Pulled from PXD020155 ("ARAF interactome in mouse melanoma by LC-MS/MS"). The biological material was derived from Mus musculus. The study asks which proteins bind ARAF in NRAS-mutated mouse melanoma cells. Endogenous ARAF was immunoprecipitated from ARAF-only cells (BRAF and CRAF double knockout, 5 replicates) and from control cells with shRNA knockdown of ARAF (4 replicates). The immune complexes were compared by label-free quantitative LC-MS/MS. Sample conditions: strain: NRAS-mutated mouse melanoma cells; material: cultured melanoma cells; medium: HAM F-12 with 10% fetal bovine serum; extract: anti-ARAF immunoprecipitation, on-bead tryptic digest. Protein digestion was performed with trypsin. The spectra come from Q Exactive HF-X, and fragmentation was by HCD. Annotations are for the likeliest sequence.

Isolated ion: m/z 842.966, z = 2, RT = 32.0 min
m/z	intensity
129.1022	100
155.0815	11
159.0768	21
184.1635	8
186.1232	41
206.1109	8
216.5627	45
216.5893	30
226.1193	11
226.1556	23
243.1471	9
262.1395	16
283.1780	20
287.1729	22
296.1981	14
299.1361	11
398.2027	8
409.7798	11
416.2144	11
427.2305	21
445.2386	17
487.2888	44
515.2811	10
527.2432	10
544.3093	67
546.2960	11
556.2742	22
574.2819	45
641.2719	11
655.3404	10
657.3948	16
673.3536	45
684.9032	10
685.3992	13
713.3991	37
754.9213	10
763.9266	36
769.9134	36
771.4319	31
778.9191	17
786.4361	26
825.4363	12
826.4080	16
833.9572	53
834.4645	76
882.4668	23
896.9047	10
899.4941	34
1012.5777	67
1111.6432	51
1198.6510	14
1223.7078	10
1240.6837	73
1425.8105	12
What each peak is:
- y2 +DK, 262.1395
- y4 +PK, 487.2888
- y5 +G, 544.3093
- y6 +L, 657.3948
- y7 +N, 771.4319
- y8 +Q, 899.4941
- y9 +L, 1012.5777
- y10 +V, 1111.6432
- y11 +E, 1240.6837
- y12++ +K, 684.9032
- y13 +G, 1425.8105
- y13++, 713.3991
- y14++ +T, 763.9266
- b2 +SA, 159.0768
- b5 +TGK, 445.2386
- b6 +E, 574.2819
- b7 +V, 673.3536
- b8 +L, 786.4361
- b12, 1198.6510
- b15++ +PKD, 769.9134
- y1-H2O, 129.1022
- y8-NH3, 882.4668
- y14-H2O++, 754.9213
- b4-H2O, 299.1361
- b5-H2O, 427.2305
- b6-H2O, 556.2742
- b7-H2O, 655.3404
- precursor-H2O++, 833.9572
- precursor-NH3++, 834.4645
- int GP, 155.0815
- int GK, 186.1232
- int PK, 226.1556
- int GPK, 283.1780
- int TGK, 287.1729
- int GPKD, 398.2027
- int TGKE, 416.2144
- y12++ isotope, 685.3992
Best candidate: SATGKEVLQNLGPKDK
Probability correct: 99%
PTMs: none; Formula: C72H125N21O25; Monoisotopic mass: 1683.9155 Da; Bonds covered: 13 of 15; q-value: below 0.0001; Source protein: Dihydropyrimidinase-like 3 (Dpysl3, E9PWE8); Location: 111-126; Taxon: Mus musculus; Order not shown by the fragments: S1-A2, P13-K14